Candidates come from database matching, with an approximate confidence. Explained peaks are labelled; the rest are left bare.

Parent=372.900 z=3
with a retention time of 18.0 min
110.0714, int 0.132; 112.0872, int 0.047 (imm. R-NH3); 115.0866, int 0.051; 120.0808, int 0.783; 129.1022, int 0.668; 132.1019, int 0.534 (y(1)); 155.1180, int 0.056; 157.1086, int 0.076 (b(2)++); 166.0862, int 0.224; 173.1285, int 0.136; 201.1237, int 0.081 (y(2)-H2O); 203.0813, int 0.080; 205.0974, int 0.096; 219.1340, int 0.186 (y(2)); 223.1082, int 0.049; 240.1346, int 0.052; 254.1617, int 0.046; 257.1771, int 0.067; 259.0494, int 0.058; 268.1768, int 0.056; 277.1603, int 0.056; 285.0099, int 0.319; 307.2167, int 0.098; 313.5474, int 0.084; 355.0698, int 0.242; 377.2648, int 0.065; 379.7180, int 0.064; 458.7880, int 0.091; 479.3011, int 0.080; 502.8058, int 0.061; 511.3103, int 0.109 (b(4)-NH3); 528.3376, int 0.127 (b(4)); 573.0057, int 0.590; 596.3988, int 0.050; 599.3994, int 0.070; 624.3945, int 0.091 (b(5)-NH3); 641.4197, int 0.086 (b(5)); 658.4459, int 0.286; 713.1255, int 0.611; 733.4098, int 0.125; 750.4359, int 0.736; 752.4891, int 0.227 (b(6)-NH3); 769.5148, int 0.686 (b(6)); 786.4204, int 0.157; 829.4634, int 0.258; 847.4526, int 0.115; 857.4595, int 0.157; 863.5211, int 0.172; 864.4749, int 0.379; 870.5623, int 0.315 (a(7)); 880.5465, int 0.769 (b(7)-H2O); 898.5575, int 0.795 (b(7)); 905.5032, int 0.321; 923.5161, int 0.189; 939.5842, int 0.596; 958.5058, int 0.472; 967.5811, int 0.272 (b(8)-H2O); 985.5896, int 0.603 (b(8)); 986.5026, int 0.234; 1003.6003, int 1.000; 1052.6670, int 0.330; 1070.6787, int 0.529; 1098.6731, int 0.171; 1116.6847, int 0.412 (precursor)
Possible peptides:
- RRSKLKESL: 99%
Mods: none; Calculated mass: 1115.6775 Da; Share of listed intensity explained: 32%; Bond coverage: 6 of 8; Organism: Homo sapiens; Precursor neutral mass: 1115.678 Da

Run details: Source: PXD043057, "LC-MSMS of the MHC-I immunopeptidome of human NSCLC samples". The specimen is from Homo sapiens. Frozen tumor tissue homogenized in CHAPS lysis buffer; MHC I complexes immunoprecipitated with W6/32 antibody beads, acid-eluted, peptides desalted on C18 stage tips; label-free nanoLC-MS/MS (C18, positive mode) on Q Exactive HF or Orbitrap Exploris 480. Sample conditions: material: lung tumor tissue; clinical group: non-small cell lung carcinoma; extract: MHC class I immunoprecipitation (W6/32), eluted peptides. Keep in mind that nobody digested this sample with a protease before measuring it.